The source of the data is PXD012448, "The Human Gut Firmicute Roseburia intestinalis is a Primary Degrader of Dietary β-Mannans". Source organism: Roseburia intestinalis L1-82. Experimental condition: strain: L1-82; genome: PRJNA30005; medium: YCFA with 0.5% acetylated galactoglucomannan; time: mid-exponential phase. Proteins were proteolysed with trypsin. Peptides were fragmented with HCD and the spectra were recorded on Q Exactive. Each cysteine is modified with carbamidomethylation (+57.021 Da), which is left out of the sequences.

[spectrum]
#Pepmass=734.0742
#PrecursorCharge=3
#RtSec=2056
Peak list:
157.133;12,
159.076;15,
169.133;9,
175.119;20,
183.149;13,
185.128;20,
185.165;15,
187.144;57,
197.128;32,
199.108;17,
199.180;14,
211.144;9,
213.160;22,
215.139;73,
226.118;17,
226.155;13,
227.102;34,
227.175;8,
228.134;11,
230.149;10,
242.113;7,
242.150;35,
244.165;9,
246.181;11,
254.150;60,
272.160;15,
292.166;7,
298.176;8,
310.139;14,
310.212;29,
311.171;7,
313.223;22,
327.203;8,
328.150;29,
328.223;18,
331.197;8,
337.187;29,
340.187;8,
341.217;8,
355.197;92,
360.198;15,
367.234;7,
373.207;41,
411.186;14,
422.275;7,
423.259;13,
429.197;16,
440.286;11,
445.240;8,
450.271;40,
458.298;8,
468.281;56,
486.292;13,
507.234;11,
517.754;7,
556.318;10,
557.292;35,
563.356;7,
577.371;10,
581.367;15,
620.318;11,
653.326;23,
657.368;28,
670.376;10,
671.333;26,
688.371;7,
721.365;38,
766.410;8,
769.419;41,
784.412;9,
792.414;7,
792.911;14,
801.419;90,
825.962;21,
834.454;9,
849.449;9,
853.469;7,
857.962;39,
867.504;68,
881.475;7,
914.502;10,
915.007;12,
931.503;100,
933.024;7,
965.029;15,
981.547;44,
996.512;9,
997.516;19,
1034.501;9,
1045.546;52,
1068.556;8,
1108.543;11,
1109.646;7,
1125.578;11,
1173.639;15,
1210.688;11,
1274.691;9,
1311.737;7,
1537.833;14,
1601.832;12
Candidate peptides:
1. GTITILPETTKNPITLM[Oxidation]GQR: 99%
PTMs: oxidation on M17; Chemical formula: C95H166N26O31S; Monoisotopic mass: 2199.1933 Da; Precursor mass error: +3.4 ppm; Share of listed intensity explained: 62%; Protein match: Thymidylate synthase ThyX (thyX, A0AAQ2Z7A3); Position in protein: 2-21; Observed mass: 2199.201 Da
Ions assigned: {"175.119": "y1", "360.198": "y3", "507.234": "y4", "620.318": "y5", "721.365": "y6", "834.454": "y7", "931.503": "y8", "1045.546": "y9", "1173.639": "y10", "1274.691": "y11", "688.371": "y12++", "1601.832": "y14", "801.419": "y14++", "857.962": "y15++", "914.502": "y16++", "965.029": "y17++", "159.076": "b2", "272.160": "b3", "373.207": "b4", "486.292": "b5", "556.318": "y5-CH4SO", "657.368": "y6-CH4SO", "867.504": "y8-CH4SO", "981.547": "y9-CH4SO", "1109.646": "y10-CH4SO", "1210.688": "y11-CH4SO", "1311.737": "y12-CH4SO", "1537.833": "y14-CH4SO", "769.419": "y14-CH4SO++", "792.414": "y14-H2O++", "792.911": "y14-NH3++", "825.962": "y15-CH4SO++", "849.449": "y15-NH3++", "933.024": "y17-CH4SO++", "254.150": "b3-H2O", "355.197": "b4-H2O", "468.281": "b5-H2O", "581.367": "b6-H2O", "244.165": "a3", "458.298": "a5", "310.139": "internal-PET-H2O", "310.212": "internal-ITI-H2O", "328.150": "internal-PET", "328.223": "internal-ITI", "331.197": "internal-TTK", "340.187": "internal-LPE", "429.197": "internal-PETT", "445.240": "internal-TTKN", "557.292": "internal-PETTK", "671.333": "internal-PETTKN", "915.007": "y16++ isotope"}